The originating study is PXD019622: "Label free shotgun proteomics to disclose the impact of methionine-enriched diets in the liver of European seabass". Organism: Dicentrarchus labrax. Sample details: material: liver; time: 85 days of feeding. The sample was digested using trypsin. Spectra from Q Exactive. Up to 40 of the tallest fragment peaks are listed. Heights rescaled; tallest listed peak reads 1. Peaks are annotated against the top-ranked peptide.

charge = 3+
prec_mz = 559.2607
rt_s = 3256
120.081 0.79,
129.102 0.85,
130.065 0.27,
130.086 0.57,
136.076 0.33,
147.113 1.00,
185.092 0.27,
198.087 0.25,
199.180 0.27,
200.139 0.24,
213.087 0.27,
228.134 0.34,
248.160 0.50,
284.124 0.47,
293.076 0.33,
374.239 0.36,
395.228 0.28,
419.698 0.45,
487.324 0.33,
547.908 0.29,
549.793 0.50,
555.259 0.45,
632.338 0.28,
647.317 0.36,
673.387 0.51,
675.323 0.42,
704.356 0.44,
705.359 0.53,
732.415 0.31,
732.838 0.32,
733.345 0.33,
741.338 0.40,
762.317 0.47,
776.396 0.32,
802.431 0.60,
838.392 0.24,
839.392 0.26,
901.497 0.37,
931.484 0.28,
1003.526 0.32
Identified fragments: 147.113 is y_1, 248.160 is y_2, 395.228 is y_3, 555.259 is y_4, 741.338 is y_5, 675.323 is y_11^2, 732.838 is y_12^2, 129.102 is y_1-H2O, 130.086 is y_1-NH3, 120.081 is immonium F, 733.345 is y_12^2+i
Ranking:
- NPDNRPSGPWC[+57.0215]FTK | 99%
Modifications: carbamidomethylation on C11; Molecular formula: C73H106N22O22S; Calculated mass: 1674.7573 Da; Explained intensity: 37%; Bonds covered: 7 of 13; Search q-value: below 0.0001; Source protein: Prothrombin (f2, A0A8C4GZK5); Residues: 164-177; Taxon: Dicentrarchus labrax; Measured neutral mass: 1674.760 Da